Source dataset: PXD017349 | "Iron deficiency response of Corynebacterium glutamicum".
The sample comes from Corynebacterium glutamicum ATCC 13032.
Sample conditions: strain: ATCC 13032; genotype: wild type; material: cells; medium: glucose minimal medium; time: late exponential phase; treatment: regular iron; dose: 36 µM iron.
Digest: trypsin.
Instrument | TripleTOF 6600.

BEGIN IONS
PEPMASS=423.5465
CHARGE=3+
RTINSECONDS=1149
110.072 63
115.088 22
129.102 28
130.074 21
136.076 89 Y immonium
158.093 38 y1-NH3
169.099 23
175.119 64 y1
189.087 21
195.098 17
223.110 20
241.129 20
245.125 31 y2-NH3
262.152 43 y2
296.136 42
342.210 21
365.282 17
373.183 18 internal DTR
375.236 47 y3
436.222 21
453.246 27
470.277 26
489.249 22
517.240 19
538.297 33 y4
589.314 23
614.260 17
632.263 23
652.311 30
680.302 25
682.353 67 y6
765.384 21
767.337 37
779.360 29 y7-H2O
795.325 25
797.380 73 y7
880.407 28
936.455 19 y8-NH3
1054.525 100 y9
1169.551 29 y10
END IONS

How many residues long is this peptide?
It has 11 residues.

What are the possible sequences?
VDTRDGSYLSR
Chance of being right: 99%